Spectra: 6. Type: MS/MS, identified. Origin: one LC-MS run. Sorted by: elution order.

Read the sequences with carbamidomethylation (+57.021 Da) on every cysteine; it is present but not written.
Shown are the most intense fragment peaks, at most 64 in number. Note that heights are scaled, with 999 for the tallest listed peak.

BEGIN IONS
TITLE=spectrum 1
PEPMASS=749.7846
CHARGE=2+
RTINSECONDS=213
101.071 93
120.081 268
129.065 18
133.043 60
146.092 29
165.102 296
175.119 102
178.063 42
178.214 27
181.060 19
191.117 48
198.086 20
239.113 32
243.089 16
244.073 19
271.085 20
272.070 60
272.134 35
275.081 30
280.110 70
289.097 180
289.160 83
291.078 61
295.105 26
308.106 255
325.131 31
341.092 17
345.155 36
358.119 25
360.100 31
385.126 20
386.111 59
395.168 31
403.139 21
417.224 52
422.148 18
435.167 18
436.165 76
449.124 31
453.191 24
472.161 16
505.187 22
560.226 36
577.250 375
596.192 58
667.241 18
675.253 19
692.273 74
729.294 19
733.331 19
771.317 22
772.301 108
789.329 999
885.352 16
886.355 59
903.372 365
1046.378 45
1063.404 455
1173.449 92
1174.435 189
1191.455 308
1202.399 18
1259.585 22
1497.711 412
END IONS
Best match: FCQCNPDCQNR
Probability: 0.99
Theoretical neutral mass: 1497.5548 Da
Residues whose order the peaks leave open: F1-C2
What each peak is: 789.329 y6+, 1063.404 y8+, 577.250 y4+, 903.372 y7+, 1191.455 y9+, 120.081 immonium F, 308.106 b2+, 1174.435 y9-NH3+, 289.097 int CQ, 772.301 y6-NH3+, 175.119 y1+, 101.071 immonium Q, 1173.449 y9-H2O+, 289.160 y2+, 436.165 b3+, 692.273 y5+, 280.110 a2+, 133.043 immonium C(cam), 886.355 y7-NH3+, 596.192 b4+, 417.224 y3+, 1046.378 y8-NH3+, 560.226 y4-NH3+, 272.134 y2-NH3+, 449.124 int CQC, 395.168 y6++, 275.081 int CN, 771.317 y6-H2O+, 403.139 int QCN, 675.253 y5-NH3+, 667.241 y10-H2O++, 885.352 y7-H2O+

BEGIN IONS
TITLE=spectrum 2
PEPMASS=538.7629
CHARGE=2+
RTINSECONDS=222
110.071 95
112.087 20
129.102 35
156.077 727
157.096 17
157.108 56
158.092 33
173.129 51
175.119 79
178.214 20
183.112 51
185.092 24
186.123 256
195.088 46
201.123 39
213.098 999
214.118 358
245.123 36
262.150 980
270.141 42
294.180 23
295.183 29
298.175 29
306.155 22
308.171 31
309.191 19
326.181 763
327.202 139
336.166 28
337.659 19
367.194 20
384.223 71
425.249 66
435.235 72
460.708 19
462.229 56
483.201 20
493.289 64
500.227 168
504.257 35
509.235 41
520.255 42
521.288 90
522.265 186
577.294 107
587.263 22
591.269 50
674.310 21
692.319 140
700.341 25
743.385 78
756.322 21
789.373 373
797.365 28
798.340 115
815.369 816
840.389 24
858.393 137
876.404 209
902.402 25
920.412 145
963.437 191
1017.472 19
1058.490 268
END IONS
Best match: RPMDSLDSR
Probability: 0.99
Theoretical neutral mass: 1075.5080 Da
Residues whose order the peaks leave open: P2-M3
What each peak is: 262.150 y2+, 815.369 b7+, 500.227 b4+, 920.412 y8+, 692.319 y6+, 798.340 b7-NH3+, 577.294 y5+, 175.119 y1+, 157.108 y1-H2O+, 245.123 y2-NH3+, 158.092 y1-NH3+, 797.365 b7-H2O+, 700.341 b6+, 902.402 b8+, 587.263 b5+, 674.310 y6-H2O+, 367.194 b3-H2O+, 112.087 immonium R-NH3, 483.201 b4-NH3+, 460.708 y8++, 337.659 y6-H2O++

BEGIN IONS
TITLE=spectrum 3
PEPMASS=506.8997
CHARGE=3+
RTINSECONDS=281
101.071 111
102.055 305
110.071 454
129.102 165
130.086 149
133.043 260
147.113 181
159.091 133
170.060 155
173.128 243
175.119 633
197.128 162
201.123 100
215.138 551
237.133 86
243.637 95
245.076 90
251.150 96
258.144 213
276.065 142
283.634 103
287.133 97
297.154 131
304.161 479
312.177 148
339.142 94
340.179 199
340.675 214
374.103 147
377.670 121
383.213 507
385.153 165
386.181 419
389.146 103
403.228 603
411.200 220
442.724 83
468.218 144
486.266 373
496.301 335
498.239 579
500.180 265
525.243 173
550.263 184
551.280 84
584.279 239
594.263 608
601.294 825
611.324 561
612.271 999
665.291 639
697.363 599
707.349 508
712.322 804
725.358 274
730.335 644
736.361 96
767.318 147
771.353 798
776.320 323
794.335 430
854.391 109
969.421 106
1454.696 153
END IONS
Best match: SSVHGGSIEDM[Oxidation]VER
Probability: 0.99
Theoretical neutral mass: 1517.6780 Da
Residues whose order the peaks leave open: S1-H4
What each peak is: 612.271 b7+, 601.294 y5-CH4SO+, 730.335 y6-CH4SO+, 665.291 y5+, 175.119 y1+, 594.263 b7-H2O+, 403.228 y3+, 697.363 a8+, 707.349 b8-H2O+, 304.161 y2+, 110.071 immonium H, 794.335 y6+, 486.266 y4-CH4SO+, 776.320 y6-H2O+, 102.055 immonium E, 725.358 b8+, 584.279 a7+, 411.200 b4+, 258.144 int GSI, 550.263 y4+, 525.243 b6+, 468.218 b5+, 854.391 b9+, 969.421 b10+, 287.133 y2-NH3+, 339.142 int HGGS

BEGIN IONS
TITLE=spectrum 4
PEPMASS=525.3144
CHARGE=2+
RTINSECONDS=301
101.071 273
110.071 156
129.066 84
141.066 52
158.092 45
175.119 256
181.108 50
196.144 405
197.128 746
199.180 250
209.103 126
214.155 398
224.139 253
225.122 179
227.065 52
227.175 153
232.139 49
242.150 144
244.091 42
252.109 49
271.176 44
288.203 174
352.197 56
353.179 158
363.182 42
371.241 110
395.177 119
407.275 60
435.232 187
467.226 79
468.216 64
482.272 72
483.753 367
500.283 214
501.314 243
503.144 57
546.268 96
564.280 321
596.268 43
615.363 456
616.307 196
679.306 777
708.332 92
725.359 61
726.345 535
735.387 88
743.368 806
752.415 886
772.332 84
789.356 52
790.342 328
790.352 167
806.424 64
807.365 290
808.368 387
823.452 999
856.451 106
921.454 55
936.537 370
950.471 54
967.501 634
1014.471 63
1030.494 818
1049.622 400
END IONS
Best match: ILAHNGLVGR
Probability: 0.99
Theoretical neutral mass: 1048.6142 Da
Residues whose order the peaks leave open: G6-V8
What each peak is: 823.452 y8+, 752.415 y7+, 615.363 y6+, 1049.622 p+, 936.537 y9+, 175.119 y1+, 199.180 a2+, 501.314 y5+, 110.071 immonium H, 227.175 b2+, 735.387 y7-NH3+, 806.424 y8-NH3+, 232.139 y2+, 158.092 y1-NH3+

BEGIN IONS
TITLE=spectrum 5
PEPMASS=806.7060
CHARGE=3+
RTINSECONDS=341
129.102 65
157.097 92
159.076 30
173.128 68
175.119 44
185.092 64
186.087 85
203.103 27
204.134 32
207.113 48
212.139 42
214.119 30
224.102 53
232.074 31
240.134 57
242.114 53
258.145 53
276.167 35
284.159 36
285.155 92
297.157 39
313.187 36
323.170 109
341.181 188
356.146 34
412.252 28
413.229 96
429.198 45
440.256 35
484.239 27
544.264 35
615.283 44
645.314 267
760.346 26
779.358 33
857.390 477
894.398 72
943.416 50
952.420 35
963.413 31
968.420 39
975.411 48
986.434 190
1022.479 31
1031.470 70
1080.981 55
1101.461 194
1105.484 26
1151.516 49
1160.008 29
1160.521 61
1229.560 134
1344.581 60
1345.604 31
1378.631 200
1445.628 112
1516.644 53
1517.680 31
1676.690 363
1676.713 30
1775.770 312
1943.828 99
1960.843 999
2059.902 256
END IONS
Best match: VGTTVGQVCATDKDEPDTMHTR
Probability: 0.99
Theoretical neutral mass: 2417.0951 Da
Residues whose order the peaks leave open: none
What each peak is: 1960.843 y17+, 857.390 y7+, 1676.690 y14+, 1775.770 y15+, 645.314 y5+, 2059.902 y18+, 1101.461 y9+, 986.434 y8+, 341.181 b4-H2O+, 1229.560 y10+, 1445.628 y12+, 1943.828 y17-NH3+, 413.229 y3+, 157.097 b2+, 285.155 int VGQ, 186.087 int GQ, 129.102 a2+, 185.092 int TT-H2O, 1344.581 y11+, 240.134 b3-H2O+, 1080.981 y19++, 258.145 b3+, 1516.644 y13+, 943.416 y16-H2O++, 1151.516 y21-NH3++, 207.113 y3++, 429.198 y7++, 615.283 y10++, 175.119 y1+, 968.420 y8-H2O+, 440.256 b5-H2O+, 544.264 y4+, 276.167 y2+, 952.420 y16++, 232.074 int CA, 159.076 int GT, 1160.008 y21++, 203.103 int TT, 760.346 y6+

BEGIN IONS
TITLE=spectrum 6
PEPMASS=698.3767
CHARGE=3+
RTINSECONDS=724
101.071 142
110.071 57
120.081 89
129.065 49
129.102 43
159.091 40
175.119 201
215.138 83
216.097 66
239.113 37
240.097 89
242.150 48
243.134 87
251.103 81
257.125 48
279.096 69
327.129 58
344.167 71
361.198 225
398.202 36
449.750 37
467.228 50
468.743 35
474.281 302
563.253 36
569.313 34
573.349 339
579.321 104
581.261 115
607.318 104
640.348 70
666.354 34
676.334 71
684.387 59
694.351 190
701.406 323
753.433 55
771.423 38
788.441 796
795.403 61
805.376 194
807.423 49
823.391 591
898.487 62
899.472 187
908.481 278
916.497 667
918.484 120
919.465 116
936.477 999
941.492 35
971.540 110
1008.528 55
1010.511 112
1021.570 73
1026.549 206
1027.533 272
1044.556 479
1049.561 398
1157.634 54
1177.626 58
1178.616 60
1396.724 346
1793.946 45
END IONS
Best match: LELNHSELIQQSQVLWR
Probability: 0.99
Theoretical neutral mass: 2092.1065 Da
Residues whose order the peaks leave open: L1-E2, L3-H5
What each peak is: 936.477 b8+, 788.441 y6+, 916.497 y7+, 823.391 b7+, 1044.556 y8+, 1049.561 b9+, 573.349 y4+, 701.406 y5+, 474.281 y3+, 908.481 a8+, 1027.533 y8-NH3+, 361.198 y2+, 1026.549 y8-H2O+, 175.119 y1+, 805.376 b7-H2O+, 694.351 b6+, 899.472 y7-NH3+, 101.071 immonium Q, 579.321 y9++, 607.318 b5+, 243.134 b2+, 215.138 a2+, 1021.570 a9+, 676.334 b6-H2O+, 344.167 y2-NH3+, 216.097 int QS, 898.487 y7-H2O+, 795.403 a7+, 684.387 y5-NH3+, 1177.626 b10+, 110.071 immonium H, 1157.634 y9+, 467.228 int HSEL, 257.125 int QQ, 242.150 int IQ, 159.091 immonium W, 449.750 y7-H2O++, 468.743 b8++, 666.354 a6+

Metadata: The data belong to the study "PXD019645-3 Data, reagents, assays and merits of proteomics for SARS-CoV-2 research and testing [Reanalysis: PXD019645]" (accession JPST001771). Proteolysis was carried out with trypsin. The peptides were measured on Orbitrap Fusion Lumos.